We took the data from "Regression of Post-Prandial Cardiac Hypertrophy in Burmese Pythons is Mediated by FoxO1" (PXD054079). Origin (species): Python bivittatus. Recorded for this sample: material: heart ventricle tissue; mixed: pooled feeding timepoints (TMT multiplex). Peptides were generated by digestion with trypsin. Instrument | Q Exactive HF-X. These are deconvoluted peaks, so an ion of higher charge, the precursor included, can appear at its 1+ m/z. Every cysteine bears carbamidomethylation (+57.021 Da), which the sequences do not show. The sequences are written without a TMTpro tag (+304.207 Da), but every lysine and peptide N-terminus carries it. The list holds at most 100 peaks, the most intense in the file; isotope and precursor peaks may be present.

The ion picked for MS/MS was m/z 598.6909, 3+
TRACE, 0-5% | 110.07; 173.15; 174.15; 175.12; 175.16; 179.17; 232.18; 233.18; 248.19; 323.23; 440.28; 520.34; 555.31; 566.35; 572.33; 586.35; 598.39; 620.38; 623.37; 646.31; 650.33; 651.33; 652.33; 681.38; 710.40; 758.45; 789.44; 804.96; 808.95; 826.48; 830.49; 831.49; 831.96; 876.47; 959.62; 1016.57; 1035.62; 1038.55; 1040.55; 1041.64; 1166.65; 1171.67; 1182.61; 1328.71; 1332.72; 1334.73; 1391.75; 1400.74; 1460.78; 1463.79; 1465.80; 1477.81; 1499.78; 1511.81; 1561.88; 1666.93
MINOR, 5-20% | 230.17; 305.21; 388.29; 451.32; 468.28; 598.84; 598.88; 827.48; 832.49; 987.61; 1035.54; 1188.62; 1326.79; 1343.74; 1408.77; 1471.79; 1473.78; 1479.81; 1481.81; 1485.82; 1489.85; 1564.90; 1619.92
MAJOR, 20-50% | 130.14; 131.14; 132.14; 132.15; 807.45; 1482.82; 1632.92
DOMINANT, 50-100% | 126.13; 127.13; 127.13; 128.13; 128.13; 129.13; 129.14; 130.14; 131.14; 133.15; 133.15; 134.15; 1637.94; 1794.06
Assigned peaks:
* 451.32 = y1
* 566.35 = y2
* 623.37 = y3
* 710.40 = y4
* 807.45 = y5
* 620.38 = y6 2+
* 1326.79 = y7
* 468.28 = b1
* 555.31 = b2
* 987.61 = b3
* 586.35 = b5 2+
* 1343.74 = b7
* 789.44 = y5-H2O
* 440.28 = a1
* 959.62 = a3
* 1794.06 = precursor
* 305.21 = intact tag
* 126.13 = tag reporter
* 127.13 = tag reporter
* 127.13 = tag reporter
* 128.13 = tag reporter
* 128.13 = tag reporter
* 129.13 = tag reporter
* 129.14 = tag reporter
* 130.14 = tag reporter
* 130.14 = tag reporter
* 131.14 = tag reporter
* 131.14 = tag reporter
* 132.14 = tag reporter
* 132.15 = tag reporter
* 133.15 = tag reporter
* 133.15 = tag reporter
* 134.15 = tag reporter
Interpretation: YSKPSGDK - almost certain
PTMs: only the fixed ones
Elemental formula: C62[13C]21H135N13[15N]6O23
Theoretical neutral mass: 1793.0505 Da
Precursor error: +0.2 ppm
Intensity explained: 72%
Precursor neutral mass: 1793.051 Da